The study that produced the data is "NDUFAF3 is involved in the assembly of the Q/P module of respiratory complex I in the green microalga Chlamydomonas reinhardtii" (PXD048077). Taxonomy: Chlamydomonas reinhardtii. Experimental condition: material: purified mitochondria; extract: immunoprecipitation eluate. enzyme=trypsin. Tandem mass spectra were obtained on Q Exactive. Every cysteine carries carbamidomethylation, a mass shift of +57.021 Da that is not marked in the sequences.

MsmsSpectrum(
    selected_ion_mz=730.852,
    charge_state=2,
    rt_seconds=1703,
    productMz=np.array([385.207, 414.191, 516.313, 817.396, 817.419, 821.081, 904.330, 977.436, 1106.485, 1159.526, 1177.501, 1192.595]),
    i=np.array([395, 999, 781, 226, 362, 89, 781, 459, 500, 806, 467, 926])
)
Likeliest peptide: ALVAECGDELEVR
Certainty: 90%
Other candidates: none in contention
Mods: only the fixed ones; Calculated monoisotopic mass: 1459.6977 Da; Cleavages seen: 5 of 12; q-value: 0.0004; Organism: Chlamydomonas reinhardtii; Neutral mass: 1459.689 Da; Order not fixed by the main ion series: A1-V3, G7-E9, L10-R13
Assigned peaks:
1159.526 y10-18
516.313 y4
1106.485 y9
1177.501 y10
977.436 y8
817.396 y7